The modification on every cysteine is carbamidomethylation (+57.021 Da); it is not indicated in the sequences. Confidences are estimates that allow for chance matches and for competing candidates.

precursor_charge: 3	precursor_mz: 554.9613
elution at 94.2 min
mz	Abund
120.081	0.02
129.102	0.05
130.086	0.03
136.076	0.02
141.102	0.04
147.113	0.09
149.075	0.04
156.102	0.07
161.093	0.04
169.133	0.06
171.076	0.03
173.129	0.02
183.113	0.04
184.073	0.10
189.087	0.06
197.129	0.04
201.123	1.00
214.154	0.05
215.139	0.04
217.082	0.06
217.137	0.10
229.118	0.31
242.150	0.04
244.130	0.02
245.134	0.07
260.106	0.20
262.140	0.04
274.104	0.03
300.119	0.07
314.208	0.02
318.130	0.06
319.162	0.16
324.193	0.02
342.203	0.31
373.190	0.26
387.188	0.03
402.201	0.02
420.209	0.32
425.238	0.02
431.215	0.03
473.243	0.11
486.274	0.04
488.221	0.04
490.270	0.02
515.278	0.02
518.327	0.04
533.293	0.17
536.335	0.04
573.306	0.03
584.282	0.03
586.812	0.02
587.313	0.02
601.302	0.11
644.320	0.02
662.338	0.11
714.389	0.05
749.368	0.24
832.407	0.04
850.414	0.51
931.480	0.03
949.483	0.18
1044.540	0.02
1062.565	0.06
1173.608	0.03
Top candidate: DIIMQIVTSEITGDK, secure, 99%
Modifications: none
Formula: C71H123N17O26S
Mass error: +4.5 ppm
Bonds covered: 13 of 14
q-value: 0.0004
Protein match: 60S ribosomal protein L5 (RPL5, A0ABP0DZB0)
Measured neutral mass: 1661.862 Da
Peak identities: 201.12 [a2], 850.41 [y8], 420.21 [y4], 342.20 [b3], 229.12 [b2], 373.19 [internal-IMQ], 749.37 [y7], 260.11 [internal-MQ], 949.48 [y9], 533.29 [y5], 319.16 [y3], 473.24 [b4], 601.30 [b5], 662.34 [y6], 217.14 [internal-IM-CO], 147.11 [y1], 245.13 [internal-IM], 300.12 [internal-TSE-H2O], 1062.57 [y10], 189.09 [internal-TS], 318.13 [internal-TSE], 217.08 [internal-SE], 214.15 [internal-QI-CO], 129.10 [y1-H2O], 714.39 [b6], 242.15 [internal-QI], 486.27 [internal-IIMQ], 262.14 [y2], 215.14 [internal-IT], 197.13 [internal-IT-H2O], 161.09 [internal-TS-CO], 832.41 [y8-H2O], 431.22 [internal-TSEI], 573.31 [a5], 1173.61 [y11-NH3], 171.08 [internal-TS-H2O], 274.10 [internal-TGD], 387.19 [internal-ITGD], 931.48 [y9-H2O], 130.09 [y1-NH3], 644.32 [y6-H2O], 244.13 [y2-H2O], 402.20 [y4-H2O], 587.31 [y11-H2O^2+ iso1], 314.21 [a3], 324.19 [b3-H2O], 515.28 [y5-H2O], 586.81 [y11-H2O^2+]

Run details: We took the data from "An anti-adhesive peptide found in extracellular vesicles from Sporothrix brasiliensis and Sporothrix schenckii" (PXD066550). This sample is of Sporothrix sp. origin. enzyme=trypsin. Data were collected with HCD fragmentation on Orbitrap Exploris 480.